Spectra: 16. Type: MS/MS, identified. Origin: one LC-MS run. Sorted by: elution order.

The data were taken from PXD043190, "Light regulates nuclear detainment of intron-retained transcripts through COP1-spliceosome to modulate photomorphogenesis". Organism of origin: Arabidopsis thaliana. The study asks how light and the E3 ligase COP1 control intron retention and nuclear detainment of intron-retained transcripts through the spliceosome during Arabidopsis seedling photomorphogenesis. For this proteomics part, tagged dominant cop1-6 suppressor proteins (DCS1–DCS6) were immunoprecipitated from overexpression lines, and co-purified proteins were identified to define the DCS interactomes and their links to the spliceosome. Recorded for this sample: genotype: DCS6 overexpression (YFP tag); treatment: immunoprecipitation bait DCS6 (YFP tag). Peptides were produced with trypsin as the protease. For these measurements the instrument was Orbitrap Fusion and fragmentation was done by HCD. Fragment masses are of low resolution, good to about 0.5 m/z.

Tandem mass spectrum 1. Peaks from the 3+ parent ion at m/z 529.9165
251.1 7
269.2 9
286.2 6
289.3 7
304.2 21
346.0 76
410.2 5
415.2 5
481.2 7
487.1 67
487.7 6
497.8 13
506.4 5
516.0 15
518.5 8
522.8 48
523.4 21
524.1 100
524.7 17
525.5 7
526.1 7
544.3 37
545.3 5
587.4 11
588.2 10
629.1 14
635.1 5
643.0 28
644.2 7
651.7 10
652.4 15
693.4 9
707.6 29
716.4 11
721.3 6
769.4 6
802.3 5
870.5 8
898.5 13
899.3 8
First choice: EREEPQETREER - 0.99
Formula: C62H102N22O27; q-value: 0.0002
Peak identities: 304.2: y2, 346.0: y5(2+), 410.2: y6(2+), 522.8: y8(2+), 587.4: y9(2+), 651.7: y10(2+), 487.1: y11(3+), 544.3: b4, 769.4: b6, 898.5: b7, 707.6: b11(2+), 269.2: b2-NH3, 526.1: b4-H2O, 643.0: b10(2+) or y10-H2O(2+), 524.1: prec-H2O(3+), 545.3: b4+i, 899.3: b7+i

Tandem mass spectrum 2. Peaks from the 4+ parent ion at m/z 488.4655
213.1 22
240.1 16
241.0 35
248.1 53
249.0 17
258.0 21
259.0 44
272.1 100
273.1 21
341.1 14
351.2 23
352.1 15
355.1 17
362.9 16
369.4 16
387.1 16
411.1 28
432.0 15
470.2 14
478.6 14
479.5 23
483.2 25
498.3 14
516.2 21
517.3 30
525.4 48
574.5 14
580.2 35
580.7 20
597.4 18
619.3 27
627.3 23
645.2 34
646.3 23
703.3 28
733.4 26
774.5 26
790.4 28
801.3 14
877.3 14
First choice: KEEEEEEGEENAGKDTK - 0.99
Formula: C77H123N21O38; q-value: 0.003
Peak identities: 248.1: y2, 619.3: y6, 733.4: y7, 432.0: y8(2+), 479.5: y13(3+), 387.1: b3, 516.2: b4, 259.0: b4(2+), 645.2: b5, 580.2: y11-H2O(2+), 240.1: b2-H2O, 498.3: b4-H2O, 627.3: b5-H2O

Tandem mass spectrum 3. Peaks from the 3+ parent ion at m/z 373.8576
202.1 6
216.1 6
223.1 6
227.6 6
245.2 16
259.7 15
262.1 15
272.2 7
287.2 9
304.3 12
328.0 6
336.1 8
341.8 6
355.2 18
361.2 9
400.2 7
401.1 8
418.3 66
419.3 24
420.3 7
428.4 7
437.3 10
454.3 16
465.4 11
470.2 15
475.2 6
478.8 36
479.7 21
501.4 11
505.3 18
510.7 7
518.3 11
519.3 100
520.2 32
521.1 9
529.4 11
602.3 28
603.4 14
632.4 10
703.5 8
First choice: VM(+15.99)RDPSGVSR - 0.99
Formula: C44H78N16O16S; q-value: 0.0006
Peak identities: 262.1: y2, 361.2: y3, 418.3: y4, 505.3: y5, 602.3: y6, 437.3: y8(2+), 510.7: y9(2+), 202.1: b3(2+), 518.3: b4, 259.7: b4(2+), 245.2: y2-NH3, 400.2: y4-H2O, 428.4: y8-H2O(2+), 419.3: y4+i, 603.4: y6+i

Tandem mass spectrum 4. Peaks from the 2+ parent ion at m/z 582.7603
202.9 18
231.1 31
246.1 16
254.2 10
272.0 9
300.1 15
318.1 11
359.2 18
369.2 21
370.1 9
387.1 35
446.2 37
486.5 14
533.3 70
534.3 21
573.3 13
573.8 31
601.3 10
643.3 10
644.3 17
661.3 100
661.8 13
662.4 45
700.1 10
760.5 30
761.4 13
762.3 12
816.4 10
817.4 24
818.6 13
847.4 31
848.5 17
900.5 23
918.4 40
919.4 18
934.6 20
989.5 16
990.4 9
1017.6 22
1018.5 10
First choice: DDSSVQSSPSR - 0.99
Formula: C44H73N15O22; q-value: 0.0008
Peak identities: 359.2: y3, 446.2: y4, 533.3: y5, 661.3: y6, 760.5: y7, 847.4: y8, 934.6: y9, 231.1: b2, 318.1: b3, 644.3: y6-NH3, 300.1: b3-H2O, 387.1: b4-H2O, 573.8: prec-H2O(2+), 534.3: y5+i, 761.4: y7+i, 848.5: y8+i

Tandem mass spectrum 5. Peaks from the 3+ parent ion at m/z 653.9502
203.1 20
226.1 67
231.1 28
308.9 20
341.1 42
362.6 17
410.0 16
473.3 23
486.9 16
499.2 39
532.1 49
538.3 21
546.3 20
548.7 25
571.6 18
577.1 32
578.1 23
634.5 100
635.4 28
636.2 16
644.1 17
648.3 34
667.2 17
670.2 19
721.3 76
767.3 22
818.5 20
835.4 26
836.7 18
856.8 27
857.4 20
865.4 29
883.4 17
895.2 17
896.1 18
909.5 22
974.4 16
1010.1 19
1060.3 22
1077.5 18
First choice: TEPQDGPSANQNSGGSSGNR - 0.90
Formula: C74H118N28O35; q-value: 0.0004
Peak identities: 577.1: y6, 634.5: y7, 721.3: y8, 835.4: y9, 1077.5: y11, 667.2: y14(2+), 231.1: b2, 883.4: b9, 499.2: b10(2+), 836.7: b18(2+), 473.3: y10-H2O(2+), 203.1: a2, 865.4: y18(2+) or b9-H2O, 648.3: prec-H2O(3+), 635.4: y7+i

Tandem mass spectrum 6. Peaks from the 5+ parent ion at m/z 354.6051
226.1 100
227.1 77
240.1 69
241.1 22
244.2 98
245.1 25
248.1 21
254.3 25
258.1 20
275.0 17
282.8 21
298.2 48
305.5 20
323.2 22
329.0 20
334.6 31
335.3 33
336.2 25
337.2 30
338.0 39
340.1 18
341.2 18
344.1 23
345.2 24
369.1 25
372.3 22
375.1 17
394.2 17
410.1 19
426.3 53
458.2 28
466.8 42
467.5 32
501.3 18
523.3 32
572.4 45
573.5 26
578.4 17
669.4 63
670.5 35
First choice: APEKPAPKPSPPAEKPK - 0.99
Formula: C81H133N21O23; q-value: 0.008
Peak identities: 244.2: y2, 372.3: y3, 501.3: y4, 572.4: y5, 669.4: y6, 298.2: b3, 426.3: b4, 523.3: b5, 226.1: y2-H2O, 335.3: y6(2+) or b10(3+), 466.8: b14(3+) or y9-H2O(2+), 670.5: y6+i

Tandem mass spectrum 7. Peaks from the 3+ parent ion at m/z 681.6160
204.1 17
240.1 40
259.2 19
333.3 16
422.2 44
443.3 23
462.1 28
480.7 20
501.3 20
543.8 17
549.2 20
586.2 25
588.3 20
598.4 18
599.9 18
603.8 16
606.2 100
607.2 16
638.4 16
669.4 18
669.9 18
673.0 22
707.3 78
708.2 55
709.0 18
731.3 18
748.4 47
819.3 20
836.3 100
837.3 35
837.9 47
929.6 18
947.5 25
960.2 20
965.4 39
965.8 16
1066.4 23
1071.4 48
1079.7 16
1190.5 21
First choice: QKEMSEEDTEETGSEEGK - 0.99
Formula: C79H127N21O40S; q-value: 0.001
Peak identities: 204.1: y2, 333.3: y3, 462.1: y4, 549.2: y5, 606.2: y6, 707.3: y7, 836.3: y8, 965.4: y9, 1066.4: y10, 259.2: b4(2+), 819.3: y8-NH3, 240.1: b2-NH3, 586.2: b5-H2O, 960.2: b8-NH3, 607.2: y6+i, 837.3: y8+i

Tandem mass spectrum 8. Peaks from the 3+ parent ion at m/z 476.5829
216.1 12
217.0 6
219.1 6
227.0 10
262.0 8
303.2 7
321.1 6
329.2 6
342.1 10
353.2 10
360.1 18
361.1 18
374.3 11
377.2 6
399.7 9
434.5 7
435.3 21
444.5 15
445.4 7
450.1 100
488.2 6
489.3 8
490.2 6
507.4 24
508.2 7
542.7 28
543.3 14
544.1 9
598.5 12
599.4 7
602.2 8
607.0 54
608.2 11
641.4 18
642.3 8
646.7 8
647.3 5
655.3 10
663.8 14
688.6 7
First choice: TNQADTRPAVAAGR - 0.99
Formula: C57H98N22O21; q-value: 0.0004
Peak identities: 303.2: y3, 374.3: y4, 641.4: y7, 450.1: y9(2+), 507.4: y10(2+), 542.7: y11(2+), 607.0: y12(2+), 663.8: y13(2+), 216.1: b2, 642.3: y7+i

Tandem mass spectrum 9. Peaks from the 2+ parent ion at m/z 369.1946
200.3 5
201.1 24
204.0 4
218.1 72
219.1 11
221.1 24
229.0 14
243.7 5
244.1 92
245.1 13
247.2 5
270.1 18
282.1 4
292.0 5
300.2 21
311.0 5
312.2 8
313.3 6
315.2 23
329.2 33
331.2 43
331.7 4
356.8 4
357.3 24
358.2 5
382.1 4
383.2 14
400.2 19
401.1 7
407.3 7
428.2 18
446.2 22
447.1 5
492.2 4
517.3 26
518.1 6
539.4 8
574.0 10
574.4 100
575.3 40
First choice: YGADLAK - 0.99
Formula: C33H52N8O11; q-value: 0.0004
Peak identities: 218.1: y2, 331.2: y3, 446.2: y4, 517.3: y5, 574.4: y6, 221.1: b2, 292.0: b3, 407.3: b4, 201.1: y2-NH3, 428.2: y4-H2O, 447.1: y4+i, 518.1: y5+i, 575.3: y6+i

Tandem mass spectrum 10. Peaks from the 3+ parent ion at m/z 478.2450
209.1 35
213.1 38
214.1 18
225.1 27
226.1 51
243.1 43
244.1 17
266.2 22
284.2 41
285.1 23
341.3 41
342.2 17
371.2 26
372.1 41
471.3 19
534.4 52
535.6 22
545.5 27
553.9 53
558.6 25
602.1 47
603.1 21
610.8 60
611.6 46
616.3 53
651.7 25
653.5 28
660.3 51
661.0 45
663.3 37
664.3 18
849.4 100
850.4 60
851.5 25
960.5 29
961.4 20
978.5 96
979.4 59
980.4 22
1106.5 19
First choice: IVNKEWEYSHK - 0.99
Formula: C66H97N17O19; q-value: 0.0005
Peak identities: 284.2: y2, 371.2: y3, 534.4: y4, 663.3: y5, 849.4: y6, 978.5: y7, 1106.5: y8, 553.9: y8(2+), 610.8: y9(2+), 660.3: y10(2+), 213.1: b2, 266.2: y2-H2O, 664.3: y5+i, 850.4: y6+i, 979.4: y7+i

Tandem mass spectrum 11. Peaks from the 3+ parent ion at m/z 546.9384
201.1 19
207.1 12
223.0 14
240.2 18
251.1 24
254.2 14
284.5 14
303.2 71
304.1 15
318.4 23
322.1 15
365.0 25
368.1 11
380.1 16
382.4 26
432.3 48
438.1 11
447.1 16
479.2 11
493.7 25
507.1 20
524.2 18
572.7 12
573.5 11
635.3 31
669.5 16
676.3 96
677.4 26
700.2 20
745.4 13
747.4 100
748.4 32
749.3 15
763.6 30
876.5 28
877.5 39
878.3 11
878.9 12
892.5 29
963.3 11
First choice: IHQQQQEAMLEQR - 0.99
Formula: C67H111N23O23S; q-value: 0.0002
Peak identities: 303.2: y2, 432.3: y3, 676.3: y5, 747.4: y6, 876.5: y7, 763.6: y12(2+), 251.1: b2, 507.1: b4, 254.2: b4(2+), 635.3: b5, 318.4: b5(2+), 382.4: b6(2+), 892.5: b7, 493.7: y8-H2O(2+), 745.4: b6-H2O, 677.4: y5+i, 748.4: y6+i

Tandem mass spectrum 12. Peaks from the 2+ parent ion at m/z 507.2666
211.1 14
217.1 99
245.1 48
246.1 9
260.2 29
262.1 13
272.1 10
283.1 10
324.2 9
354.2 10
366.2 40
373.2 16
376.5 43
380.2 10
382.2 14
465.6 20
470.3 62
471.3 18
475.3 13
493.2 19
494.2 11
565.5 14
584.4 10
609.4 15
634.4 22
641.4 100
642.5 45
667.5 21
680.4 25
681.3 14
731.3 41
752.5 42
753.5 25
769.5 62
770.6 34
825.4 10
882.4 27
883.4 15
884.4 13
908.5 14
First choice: DEQGNPIIK - 0.99
Formula: C43H72N12O16; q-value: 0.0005
Peak identities: 260.2: y2, 470.3: y4, 584.4: y5, 641.4: y6, 769.5: y7, 245.1: b2, 752.5: y7-NH3, 217.1: a2, 373.2: b3 or y3, 471.3: y4+i, 642.5: y6+i, 753.5: y7-NH3+i, 770.6: y7+i

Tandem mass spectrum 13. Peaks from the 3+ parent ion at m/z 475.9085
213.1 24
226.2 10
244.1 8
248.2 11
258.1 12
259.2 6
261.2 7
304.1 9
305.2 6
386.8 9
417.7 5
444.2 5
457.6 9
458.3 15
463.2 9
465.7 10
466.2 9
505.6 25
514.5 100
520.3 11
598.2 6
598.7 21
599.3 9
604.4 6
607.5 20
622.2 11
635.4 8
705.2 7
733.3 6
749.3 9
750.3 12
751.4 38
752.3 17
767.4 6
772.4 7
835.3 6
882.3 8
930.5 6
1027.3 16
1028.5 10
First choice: IVWPGTHDSATNK - 0.99
Formula: C63H96N18O20; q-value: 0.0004
Peak identities: 261.2: y2, 520.3: y5, 635.4: y6, 772.4: y7, 386.8: y7(2+), 930.5: y9, 465.7: y9(2+), 1027.3: y10, 514.5: y10(2+), 607.5: y11(2+), 213.1: b2, 244.1: y2-NH3, 598.2: y11-H2O(2+), 1028.5: y10+i

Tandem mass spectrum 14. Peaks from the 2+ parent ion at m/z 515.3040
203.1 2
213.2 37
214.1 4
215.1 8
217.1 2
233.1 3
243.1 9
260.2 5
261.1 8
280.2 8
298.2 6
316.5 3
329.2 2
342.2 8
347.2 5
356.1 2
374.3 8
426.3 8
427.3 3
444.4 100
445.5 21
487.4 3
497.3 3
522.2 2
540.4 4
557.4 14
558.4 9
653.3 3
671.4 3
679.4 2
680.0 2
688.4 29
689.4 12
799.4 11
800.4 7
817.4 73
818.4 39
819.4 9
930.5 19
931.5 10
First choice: VLEMIPSLK - 0.99
Formula: C47H84N10O13S; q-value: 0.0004
Peak identities: 260.2: y2, 347.2: y3, 444.4: y4, 557.4: y5, 688.4: y6, 817.4: y7, 930.5: y8, 213.2: b2, 342.2: b3, 329.2: y3-H2O, 426.3: y4-H2O, 540.4: y5-NH3, 671.4: y6-NH3, 799.4: y7-H2O, 445.5: y4+i, 689.4: y6+i, 818.4: y7+i, 931.5: y8+i

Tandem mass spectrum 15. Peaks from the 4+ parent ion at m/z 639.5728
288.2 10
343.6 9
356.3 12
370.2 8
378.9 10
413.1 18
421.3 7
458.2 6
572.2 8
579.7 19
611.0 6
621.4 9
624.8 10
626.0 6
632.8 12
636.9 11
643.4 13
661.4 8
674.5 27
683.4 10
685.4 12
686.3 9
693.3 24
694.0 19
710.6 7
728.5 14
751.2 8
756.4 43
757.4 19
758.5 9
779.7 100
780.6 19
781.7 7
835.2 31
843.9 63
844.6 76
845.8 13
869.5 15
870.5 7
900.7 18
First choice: IGRDENALEGDLDNERDILELR - 0.99
Formula: C105H175N33O41; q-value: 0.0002
Peak identities: 288.2: y2, 643.4: y5, 758.5: y6, 636.9: y10(2+), 693.3: y11(2+), 751.2: y12(2+), 779.7: y13(2+), 843.9: y14(2+), 900.7: y15(2+), 685.4: b6, 756.4: b7, 378.9: b7(2+), 869.5: b8, 757.4: b7+i, 870.5: b8+i

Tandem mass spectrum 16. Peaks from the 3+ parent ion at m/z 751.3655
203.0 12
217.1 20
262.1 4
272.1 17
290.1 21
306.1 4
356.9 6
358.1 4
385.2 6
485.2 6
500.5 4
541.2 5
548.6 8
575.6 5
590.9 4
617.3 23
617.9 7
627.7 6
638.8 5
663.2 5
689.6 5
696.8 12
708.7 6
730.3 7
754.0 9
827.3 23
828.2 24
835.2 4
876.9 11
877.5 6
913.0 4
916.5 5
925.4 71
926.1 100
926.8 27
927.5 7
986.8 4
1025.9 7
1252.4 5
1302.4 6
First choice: SDSLPVFDDLGRDGDDLLFR - 0.99
Formula: C98H150N26O35; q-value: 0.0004
Peak identities: 663.2: y5, 835.2: y7, 638.8: y11(2+), 696.8: y12(2+), 754.0: y13(2+), 827.3: y14(2+), 876.9: y15(2+), 925.4: y16(2+), 617.3: y16(3+), 203.0: b2, 290.1: b3, 1302.4: b12, 916.5: y16-H2O(2+), 272.1: b3-H2O, 385.2: b4-H2O, 262.1: a3